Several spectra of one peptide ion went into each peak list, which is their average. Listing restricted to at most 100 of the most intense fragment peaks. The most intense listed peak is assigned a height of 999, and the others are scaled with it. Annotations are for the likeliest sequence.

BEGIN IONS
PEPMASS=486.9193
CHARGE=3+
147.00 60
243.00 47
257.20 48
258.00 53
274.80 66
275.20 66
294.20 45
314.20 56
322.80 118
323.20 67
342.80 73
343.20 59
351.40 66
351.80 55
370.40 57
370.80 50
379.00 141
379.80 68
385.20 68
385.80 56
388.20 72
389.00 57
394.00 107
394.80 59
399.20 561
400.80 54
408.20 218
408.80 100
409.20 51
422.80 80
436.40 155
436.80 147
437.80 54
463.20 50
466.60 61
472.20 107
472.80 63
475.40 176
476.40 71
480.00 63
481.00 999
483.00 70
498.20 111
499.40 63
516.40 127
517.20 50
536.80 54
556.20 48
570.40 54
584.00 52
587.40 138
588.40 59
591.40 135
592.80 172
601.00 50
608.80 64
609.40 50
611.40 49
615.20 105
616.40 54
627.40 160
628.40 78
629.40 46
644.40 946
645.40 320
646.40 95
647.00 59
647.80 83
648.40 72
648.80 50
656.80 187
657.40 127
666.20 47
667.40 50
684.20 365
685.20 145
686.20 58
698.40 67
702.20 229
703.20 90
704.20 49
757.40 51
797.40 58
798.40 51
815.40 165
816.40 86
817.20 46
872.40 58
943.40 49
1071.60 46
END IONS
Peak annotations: 275.20 = y2; 388.20 = y3; 516.40 = y4; 587.40 = y5; 644.40 = y6; 322.80 = y6²⁺; 757.40 = y7; 422.80 = y8²⁺; 608.80 = y11²⁺; 615.20 = b5; 702.20 = b6; 815.40 = b7; 408.20 = b7²⁺; 872.40 = b8; 436.80 = b8²⁺; 943.40 = b9; 472.20 = b9²⁺; 1071.60 = b10; 592.80 = b11²⁺; 656.80 = b12²⁺; 257.20 = y2-H2O; 627.40 = y6-NH3; 797.40 = b7-H2O; 399.20 = b7-H2O²⁺; 647.80 = b12-H2O²⁺; 481.00 = prec-H2O³⁺; 588.40 = y5 isotope; 628.40 = y6-NH3 isotope; 645.40 = y6 isotope; 703.20 = b6 isotope; 816.40 = b7 isotope
ID: IEDEQSLGAQLQK
Match probability: 99%
Molecular formula: C61H103N17O24
Calculated mass: 1457.7362 Da
Share of listed intensity explained: 57%
Cleavages seen: 9 of 12

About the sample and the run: Species: Danio rerio. The technique used to fragment the peptides was CID. Fragment m/z values are accurate only to about 0.5.